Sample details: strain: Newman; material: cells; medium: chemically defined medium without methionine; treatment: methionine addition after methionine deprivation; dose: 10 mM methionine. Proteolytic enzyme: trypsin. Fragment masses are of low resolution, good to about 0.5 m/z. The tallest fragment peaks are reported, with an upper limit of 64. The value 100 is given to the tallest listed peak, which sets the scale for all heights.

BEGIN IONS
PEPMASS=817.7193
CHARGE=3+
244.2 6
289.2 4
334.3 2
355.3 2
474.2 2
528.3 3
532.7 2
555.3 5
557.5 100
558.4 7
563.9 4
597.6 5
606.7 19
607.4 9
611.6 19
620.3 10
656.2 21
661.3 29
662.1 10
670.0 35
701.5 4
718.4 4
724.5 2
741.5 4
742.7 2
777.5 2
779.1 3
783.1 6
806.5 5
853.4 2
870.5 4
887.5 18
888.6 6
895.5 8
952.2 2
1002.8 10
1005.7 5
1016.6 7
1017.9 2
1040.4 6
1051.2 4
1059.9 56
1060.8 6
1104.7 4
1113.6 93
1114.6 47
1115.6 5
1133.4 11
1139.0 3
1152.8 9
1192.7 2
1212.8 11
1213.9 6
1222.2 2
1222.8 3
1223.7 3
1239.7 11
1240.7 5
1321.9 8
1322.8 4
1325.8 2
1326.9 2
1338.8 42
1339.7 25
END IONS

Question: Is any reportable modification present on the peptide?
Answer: No modification to report.

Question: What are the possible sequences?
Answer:
1. WFNTNYHYIVPEWDNVEPK: 0.99

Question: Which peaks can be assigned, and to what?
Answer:
m/z 244.2: y2
m/z 334.3: b2
m/z 355.3: y3-H2O
m/z 557.5: y9^2
m/z 563.9: b8^2
m/z 606.7: y10^2
m/z 611.6: b9-H2O^2
m/z 620.3: b9^2
m/z 661.3: b10-H2O^2 or b10-NH3^2
m/z 670.0: b10^2
m/z 701.5: y6
m/z 718.4: b11^2
m/z 783.1: b12^2
m/z 870.5: y7-NH3
m/z 887.5: y7
m/z 888.6: y7 iso1
m/z 952.2: y15^2
m/z 1002.8: y16^2
m/z 1016.6: y8
m/z 1059.9: y17^2
m/z 1104.7: b17^2
m/z 1113.6: y9
m/z 1114.6: y9 iso1
m/z 1133.4: y18^2
m/z 1212.8: y10
m/z 1213.9: y10 iso1
m/z 1239.7: b9
m/z 1240.7: b9 iso1
m/z 1325.8: y11
m/z 1338.8: b10
m/z 1339.7: b10 iso1

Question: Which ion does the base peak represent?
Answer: The peak at m/z 557.5 belongs to y9^2, i.e. the last 9 residues (PEWDNVEPK), charge 2+.

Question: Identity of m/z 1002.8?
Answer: Identity of m/z 1002.8: y16^2 - the last 16 residues (TNYHYIVPEWDNVEPK), charge 2+.